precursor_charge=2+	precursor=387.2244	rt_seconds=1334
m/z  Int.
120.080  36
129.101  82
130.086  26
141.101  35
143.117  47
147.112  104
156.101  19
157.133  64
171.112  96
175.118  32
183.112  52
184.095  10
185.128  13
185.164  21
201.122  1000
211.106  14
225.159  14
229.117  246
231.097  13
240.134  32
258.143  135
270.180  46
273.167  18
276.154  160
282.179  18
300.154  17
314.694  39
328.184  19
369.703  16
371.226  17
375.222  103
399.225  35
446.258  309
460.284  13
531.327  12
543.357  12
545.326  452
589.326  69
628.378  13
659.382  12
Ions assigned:
147.112: y_1 +K
276.154: y_2 +E
375.222: y_3 +V
446.258: y_4 +A
545.326: y_5 +V
273.167: y_5^2
229.117: b_2 +DL
328.184: b_3 +V
399.225: b_4 +A
129.101: y_1-H2O
130.086: y_1-NH3
258.143: y_2-H2O
211.106: b_2-H2O
201.122: a_2
371.226: a_4
143.117: VA-CO internal
171.112: VA internal
270.180: VAV internal
300.154: AVE internal
Candidates, best first:
  DLVAVEK (99%)
Molecular formula: C34H60N8O12
Calculated mass: 772.4331 Da
Error: +1.5 ppm
Protein match: 26S proteasome non-ATPase regulatory subunit 8 (rpn-12, Q23449)
Protein positions: 18-24
Residues the ladder does not order: D1-L2

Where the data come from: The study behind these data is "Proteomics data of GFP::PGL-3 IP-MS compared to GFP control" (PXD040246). Species sampled: Caenorhabditis elegans. The sample: material: embryos; treatment: heat stress (26 °C); extract: GFP-Trap immunoprecipitation. enzyme=trypsin. The instrument in this experiment was Orbitrap Exploris 480; ions were fragmented by HCD.